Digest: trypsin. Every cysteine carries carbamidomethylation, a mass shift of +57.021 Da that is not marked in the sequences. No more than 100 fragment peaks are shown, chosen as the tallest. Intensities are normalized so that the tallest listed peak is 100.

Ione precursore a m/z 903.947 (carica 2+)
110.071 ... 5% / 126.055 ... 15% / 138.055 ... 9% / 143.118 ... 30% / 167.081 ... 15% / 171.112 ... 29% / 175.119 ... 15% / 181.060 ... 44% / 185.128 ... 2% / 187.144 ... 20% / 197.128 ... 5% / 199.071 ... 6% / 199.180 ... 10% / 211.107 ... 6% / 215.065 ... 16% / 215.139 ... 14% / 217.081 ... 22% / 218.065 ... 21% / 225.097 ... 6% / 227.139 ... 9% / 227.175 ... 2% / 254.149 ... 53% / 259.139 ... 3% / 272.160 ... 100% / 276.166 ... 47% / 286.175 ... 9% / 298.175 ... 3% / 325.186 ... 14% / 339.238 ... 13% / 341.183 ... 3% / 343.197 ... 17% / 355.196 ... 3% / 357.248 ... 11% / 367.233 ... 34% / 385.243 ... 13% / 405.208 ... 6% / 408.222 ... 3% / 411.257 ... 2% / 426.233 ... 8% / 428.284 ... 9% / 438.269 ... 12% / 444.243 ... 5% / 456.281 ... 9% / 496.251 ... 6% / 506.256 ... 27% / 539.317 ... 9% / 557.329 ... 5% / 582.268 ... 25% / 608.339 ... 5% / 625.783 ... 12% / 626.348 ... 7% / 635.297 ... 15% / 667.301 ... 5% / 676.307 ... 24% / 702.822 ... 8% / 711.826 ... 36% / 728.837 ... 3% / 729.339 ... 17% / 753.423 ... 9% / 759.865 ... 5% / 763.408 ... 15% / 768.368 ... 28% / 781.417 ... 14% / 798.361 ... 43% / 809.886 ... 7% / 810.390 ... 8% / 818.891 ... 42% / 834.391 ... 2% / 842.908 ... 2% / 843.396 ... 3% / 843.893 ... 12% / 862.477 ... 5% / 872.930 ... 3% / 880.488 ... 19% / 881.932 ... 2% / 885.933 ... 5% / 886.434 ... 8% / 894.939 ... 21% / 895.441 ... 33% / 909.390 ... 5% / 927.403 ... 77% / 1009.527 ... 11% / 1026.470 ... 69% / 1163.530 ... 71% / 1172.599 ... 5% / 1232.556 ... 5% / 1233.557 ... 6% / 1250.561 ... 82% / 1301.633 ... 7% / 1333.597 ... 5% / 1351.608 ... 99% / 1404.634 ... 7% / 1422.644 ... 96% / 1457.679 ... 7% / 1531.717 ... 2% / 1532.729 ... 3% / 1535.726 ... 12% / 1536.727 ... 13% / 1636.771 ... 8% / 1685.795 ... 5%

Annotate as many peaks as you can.
* 110.07 = imm(H)
* 143.12 = a2
* 171.11 = b2
* 175.12 = y1
* 185.13 = internal-IA
* 187.14 = internal-IT-CO
* 197.13 = internal-IT-H2O
* 215.14 = internal-IT
* 225.10 = internal-SH
* 254.15 = b3-H2O
* 259.14 = y2-NH3
* 272.16 = b3
* 276.17 = y2
* 286.18 = internal-TIA
* 357.25 = a4
* 367.23 = b4-H2O
* 385.24 = b4
* 405.21 = y3
* 428.28 = a5
* 438.27 = b5-H2O
* 456.28 = b5
* 506.26 = y4
* 539.32 = b6-H2O
* 557.33 = b6
* 582.27 = y9^2
* 625.78 = y10^2
* 626.35 = b7-H2O
* 635.30 = y5
* 667.30 = y11-H2O^2
* 676.31 = y11^2
* 702.82 = y12-H2O^2
* 711.83 = y12^2
* 753.42 = a8
* 763.41 = b8-H2O
* 768.37 = y13^2
* 781.42 = b8
* 798.36 = y6
* 809.89 = y14-H2O^2
* 810.39 = y14-H2O^2 iso1
* 818.89 = y14^2
* 862.48 = b9-H2O
* 880.49 = b9
* 894.94 = precursor-H2O^2
* 895.44 = precursor-H2O^2 iso1
* 909.39 = y7-H2O
* 927.40 = y7
* 1009.53 = b10
* 1026.47 = y8
* 1163.53 = y9
* 1172.60 = b11
* 1232.56 = y10-H2O
* 1233.56 = y10-H2O iso1
* 1250.56 = y10
* 1301.63 = b12
* 1333.60 = y11-H2O
* 1351.61 = y11
* 1404.63 = y12-H2O
* 1422.64 = y12
* 1531.72 = b14
* 1532.73 = b14 iso1
* 1535.73 = y13
* 1536.73 = y13 iso1
* 1636.77 = y14

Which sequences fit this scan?
GITIATSHVEYETETR
P(correct): 0.99
Close rivals: none in contention

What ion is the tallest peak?
The identity of the m/z 272.160 peak is b3: the first 3 residues (GIT), charge 1+.

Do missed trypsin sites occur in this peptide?
No, none.